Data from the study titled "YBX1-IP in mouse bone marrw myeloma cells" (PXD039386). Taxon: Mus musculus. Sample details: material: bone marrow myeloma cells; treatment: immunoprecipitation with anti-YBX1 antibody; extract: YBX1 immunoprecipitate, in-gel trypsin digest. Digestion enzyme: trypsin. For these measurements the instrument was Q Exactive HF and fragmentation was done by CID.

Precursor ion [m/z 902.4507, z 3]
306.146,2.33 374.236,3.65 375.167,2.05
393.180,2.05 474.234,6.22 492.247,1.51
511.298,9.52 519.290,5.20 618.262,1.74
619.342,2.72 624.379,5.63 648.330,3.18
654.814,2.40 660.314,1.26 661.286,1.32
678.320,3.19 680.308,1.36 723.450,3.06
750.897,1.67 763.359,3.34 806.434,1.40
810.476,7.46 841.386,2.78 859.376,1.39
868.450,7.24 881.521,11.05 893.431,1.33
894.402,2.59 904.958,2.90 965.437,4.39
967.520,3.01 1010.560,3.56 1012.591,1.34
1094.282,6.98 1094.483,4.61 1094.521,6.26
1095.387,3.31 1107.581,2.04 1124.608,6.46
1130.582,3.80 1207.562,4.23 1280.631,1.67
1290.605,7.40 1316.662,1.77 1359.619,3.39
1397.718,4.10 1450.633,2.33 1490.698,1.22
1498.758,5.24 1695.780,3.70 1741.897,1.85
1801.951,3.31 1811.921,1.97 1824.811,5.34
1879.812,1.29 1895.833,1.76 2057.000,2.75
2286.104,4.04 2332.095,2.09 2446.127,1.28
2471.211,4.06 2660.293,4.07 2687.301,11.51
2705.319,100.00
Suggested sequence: (cam)-FSKVEDMAELTC(cam)LNEASVLHNLK
Match probability: 60%
Alternative assignments: FSK(cam)VEDMAELTC(cam)LNEASVLHNLK (prob. 25%)
Measured neutral mass: 2704.330 Da
Labelled peaks (top candidate):
374.236 y3
375.167 int LTC(cam)
511.298 y4
519.290 b4
619.342 y11^2+
624.379 y5
648.330 b5
654.814 b11^2+
723.450 y6
763.359 b6
806.434 y14^2+
810.476 y7
881.521 y8
894.402 b7
965.437 b8
1010.560 y9
1094.483 b9
1107.581 y10-NH3
1124.608 y10
1207.562 b10
1290.605 b11-H2O
1397.718 y12
1450.633 b12-H2O
1498.758 y13
1695.780 b14
1811.921 y16
1824.811 b15
1895.833 b16
2286.104 y20
2332.095 b20
2446.127 b21
2705.319 parent